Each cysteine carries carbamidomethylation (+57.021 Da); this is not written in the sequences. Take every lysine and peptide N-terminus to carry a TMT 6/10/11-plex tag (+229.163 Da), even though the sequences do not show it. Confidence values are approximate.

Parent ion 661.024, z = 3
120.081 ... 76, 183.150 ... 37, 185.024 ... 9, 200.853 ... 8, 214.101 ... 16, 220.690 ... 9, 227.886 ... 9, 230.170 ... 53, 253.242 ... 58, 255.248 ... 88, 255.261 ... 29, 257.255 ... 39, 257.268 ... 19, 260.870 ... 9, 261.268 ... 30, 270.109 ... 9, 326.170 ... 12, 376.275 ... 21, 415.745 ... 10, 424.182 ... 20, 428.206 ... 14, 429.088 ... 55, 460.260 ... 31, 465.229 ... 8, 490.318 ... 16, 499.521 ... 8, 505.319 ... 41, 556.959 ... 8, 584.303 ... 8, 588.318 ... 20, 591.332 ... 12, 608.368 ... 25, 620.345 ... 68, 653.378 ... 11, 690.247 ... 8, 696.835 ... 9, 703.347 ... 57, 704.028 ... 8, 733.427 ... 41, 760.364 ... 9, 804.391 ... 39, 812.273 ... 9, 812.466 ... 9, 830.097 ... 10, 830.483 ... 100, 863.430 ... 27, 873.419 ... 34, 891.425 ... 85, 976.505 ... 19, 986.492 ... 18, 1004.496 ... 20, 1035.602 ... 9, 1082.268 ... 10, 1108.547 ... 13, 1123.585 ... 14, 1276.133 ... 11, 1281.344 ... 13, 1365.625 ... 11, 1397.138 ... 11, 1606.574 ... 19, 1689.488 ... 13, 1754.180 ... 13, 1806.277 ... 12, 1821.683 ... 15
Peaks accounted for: 376.275 y1 +K, 505.319 y2 +E, 620.345 y3 +D, 733.427 y4 +L, 830.483 y5 +P, 415.745 y5++, 460.260 b2 +TE, 588.318 b3 +Q, 703.347 b4 +D, 804.391 b5 +T, 891.425 b6 +S, 812.466 y5-H2O, 873.419 b6-H2O, 986.492 b7-H2O, 863.430 a6, 326.170 internal-PLD, 120.081 imm F, 230.170 cleaved tag
Sequences that fit:
  TEQDTSLFPLDEK: 99%
Modified residues: only the fixed ones; Elemental formula: C82[13C]8H143N17[15N]2O30; Calculated monoisotopic mass: 1980.0457 Da; Explained intensity: 48%; Neutral mass: 1980.050 Da; Order not fixed by the main ion series: T1-E2, L7-F8

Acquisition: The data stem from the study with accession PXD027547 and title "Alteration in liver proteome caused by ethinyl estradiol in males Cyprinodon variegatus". The sample material stems from Cyprinodon variegatus. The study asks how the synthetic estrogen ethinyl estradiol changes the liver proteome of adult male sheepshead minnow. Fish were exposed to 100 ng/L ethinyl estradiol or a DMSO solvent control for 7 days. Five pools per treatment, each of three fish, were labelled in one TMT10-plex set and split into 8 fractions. Sample details: run type: fraction series; material: liver; sex: male; TMT mix: 5 ethinyl estradiol 100 ng/L pools and 5 solvent control (DMSO) pools; time: 7 days exposure. Digestion was done with trypsin. Acquired on LTQ Orbitrap Elite.